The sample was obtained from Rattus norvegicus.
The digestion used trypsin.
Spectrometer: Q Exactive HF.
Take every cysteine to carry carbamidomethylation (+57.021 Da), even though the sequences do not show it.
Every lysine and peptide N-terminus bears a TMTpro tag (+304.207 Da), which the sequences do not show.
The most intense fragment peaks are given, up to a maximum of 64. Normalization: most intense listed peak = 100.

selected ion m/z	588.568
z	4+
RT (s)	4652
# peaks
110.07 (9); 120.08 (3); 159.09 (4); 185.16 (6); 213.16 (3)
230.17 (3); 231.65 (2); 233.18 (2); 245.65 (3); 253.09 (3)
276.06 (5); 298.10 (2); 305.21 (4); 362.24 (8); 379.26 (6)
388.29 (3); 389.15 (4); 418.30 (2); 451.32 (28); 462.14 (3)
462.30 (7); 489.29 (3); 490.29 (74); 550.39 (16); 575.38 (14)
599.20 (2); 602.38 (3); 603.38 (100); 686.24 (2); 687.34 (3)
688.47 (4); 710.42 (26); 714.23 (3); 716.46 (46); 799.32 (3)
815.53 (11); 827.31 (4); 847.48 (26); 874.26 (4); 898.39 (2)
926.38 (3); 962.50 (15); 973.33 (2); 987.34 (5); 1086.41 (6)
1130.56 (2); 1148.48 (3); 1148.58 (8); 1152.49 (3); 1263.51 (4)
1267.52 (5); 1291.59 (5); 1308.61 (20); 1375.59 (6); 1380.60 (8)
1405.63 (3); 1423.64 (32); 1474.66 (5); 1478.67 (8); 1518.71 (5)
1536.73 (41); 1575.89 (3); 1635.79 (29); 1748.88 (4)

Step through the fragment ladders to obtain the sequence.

With m/z 588.568 and charge 4+, the precursor has a neutral mass of 2350.243 Da.

Stepping through the y ions from the C-terminus, beginning from water plus a proton (19.018):
y1 451.32: +432.30 = K(+304.21)
y2 550.39: +99.07 = V
y3 710.42: +160.03 = C(+57.02)
y4 847.48: +137.06 = H
y5 962.50: +115.02 = D
y6 1148.58: +186.08 = W
y7 1308.61: +160.03 = C(+57.02)
y8 1423.64: +115.03 = D
y9 1536.73: +113.09 = L/I
y10 1635.79: +99.06 = V
y11 1748.88: +113.09 = L/I
The whole peptide (MH+) lies 602.37 above the last y ion, matching unidentified residues

b series, N-terminal end first, starting from the mass of a proton (1.007):
b1 362.24: +361.23 = G with the terminal +304.21
b2 490.29: +128.05 = Q
b3 603.38: +113.09 = L/I
b4 716.46: +113.08 = L/I
b5 815.53: +99.07 = V

Answer: the peptide is GQLLVLDCWDHCVK, with calculated mass 2350.242 Da. Caveat: nothing in these steps tells L from I.

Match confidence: 0.99
Fragment annotation:
- b3, 603.38
- b2, 490.29
- b4, 716.46
- y9, 1536.73
- y8, 1423.64
- y10, 1635.79
- y1, 451.32
- y3, 710.42
- y4, 847.48
- y7, 1308.61
- y2, 550.39
- y5, 962.50
- a3, 575.38
- b5, 815.53
- imm. H, 110.07
- y6, 1148.58
- b1, 362.24
- a2, 462.30
- internal-LV-CO, 185.16
- internal-DC, 276.06
- y7-NH3, 1291.59
- y9-H2O, 1518.71
- tag ion, 305.21
- a4, 688.47
- y11, 1748.88
- internal-LDC, 389.15
- imm. W, 159.09
- internal-DCW, 462.14
- internal-LV, 213.16
- y8-H2O, 1405.63
- internal-DH, 253.09
- internal-HC, 298.10
- internal-CWDH, 599.20